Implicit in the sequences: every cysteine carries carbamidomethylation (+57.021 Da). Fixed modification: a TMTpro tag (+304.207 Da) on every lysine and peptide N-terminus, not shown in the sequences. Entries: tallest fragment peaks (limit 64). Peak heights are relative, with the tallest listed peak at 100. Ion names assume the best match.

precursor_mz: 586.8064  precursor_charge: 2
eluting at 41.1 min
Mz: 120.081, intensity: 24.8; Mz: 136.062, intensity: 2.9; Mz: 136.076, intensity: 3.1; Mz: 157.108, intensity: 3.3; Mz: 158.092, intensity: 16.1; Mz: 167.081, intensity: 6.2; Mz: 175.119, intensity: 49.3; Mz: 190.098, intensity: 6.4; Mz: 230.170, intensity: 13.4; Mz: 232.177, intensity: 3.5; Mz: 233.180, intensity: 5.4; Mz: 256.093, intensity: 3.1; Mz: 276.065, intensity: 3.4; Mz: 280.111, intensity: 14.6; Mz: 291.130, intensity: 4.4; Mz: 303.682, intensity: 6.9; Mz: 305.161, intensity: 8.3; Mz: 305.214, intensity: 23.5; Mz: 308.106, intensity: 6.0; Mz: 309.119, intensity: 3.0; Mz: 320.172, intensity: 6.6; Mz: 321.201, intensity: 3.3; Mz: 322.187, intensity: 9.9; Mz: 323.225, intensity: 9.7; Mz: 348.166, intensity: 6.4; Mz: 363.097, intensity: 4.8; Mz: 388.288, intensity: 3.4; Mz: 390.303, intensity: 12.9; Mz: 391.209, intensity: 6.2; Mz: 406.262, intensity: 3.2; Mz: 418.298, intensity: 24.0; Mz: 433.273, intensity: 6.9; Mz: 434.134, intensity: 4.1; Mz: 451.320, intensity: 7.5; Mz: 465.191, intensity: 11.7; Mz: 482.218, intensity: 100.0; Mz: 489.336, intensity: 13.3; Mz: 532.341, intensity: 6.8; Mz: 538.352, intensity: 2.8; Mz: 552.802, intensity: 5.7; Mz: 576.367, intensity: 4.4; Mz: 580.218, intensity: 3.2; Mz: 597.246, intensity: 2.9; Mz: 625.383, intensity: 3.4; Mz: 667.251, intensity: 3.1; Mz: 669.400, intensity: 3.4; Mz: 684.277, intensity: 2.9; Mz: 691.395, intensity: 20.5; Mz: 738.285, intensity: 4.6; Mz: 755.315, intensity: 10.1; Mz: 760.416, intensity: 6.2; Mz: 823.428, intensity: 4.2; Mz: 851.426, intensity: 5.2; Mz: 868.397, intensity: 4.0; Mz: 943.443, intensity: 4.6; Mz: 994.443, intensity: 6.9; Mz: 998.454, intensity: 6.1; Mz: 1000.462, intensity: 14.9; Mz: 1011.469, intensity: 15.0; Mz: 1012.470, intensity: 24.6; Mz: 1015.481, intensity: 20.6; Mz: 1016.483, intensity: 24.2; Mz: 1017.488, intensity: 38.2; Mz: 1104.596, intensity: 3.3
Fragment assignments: 482.218 [y3] | 175.119 [y1] | 120.081 [imm. F] | 418.298 [b1] | 305.214 [tag ion] | 691.395 [b4] | 158.092 [y1-NH3] | 280.111 [CF-CO internal] | 489.336 [b2] | 390.303 [a1] | 465.191 [y3-NH3] | 755.315 [y6] | 322.187 [y2] | 305.161 [y2-NH3] | 308.106 [CF internal] | 851.426 [b5] | 363.097 [SDC internal] | 738.285 [y6-NH3] | 576.367 [b3] | 823.428 [a5] | 434.134 [ASDC internal] | 276.065 [DC internal] | 157.108 [y1-H2O] | 580.218 [y4-NH3] | 667.251 [y5-NH3] | 684.277 [y5] | 597.246 [y4]
Candidate: IASDCFR, very strong, 99%
Elemental formula: C44[13C]7H82N12[15N]2O15S
Monoisotopic mass: 1171.5980 Da
Mass error: +0.2 ppm
Matched intensity: 56%
Bond coverage: 6 of 6
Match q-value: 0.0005
Neutral mass: 1171.598 Da
Residues the ladder does not order: none

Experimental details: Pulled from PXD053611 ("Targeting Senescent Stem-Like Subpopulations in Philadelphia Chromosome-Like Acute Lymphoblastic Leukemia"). The specimen is from Mus musculus. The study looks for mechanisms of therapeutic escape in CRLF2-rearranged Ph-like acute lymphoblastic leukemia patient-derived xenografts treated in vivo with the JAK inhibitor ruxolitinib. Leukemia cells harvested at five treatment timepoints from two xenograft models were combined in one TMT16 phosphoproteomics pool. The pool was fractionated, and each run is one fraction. Recorded for this sample: run type: fraction series; material: leukemia cells from xenograft; health: CRLF2-rearranged Ph-like B-cell acute lymphoblastic leukemia; treatment: ruxolitinib in vivo; extract: TiO2 phosphopeptide enrichment; mixed channels: ruxolitinib 0, 3, 7, 28, 56 days in two xenograft models; fraction: 15. Peptides were generated by digestion with trypsin. These are HCD spectra acquired on Q Exactive HF.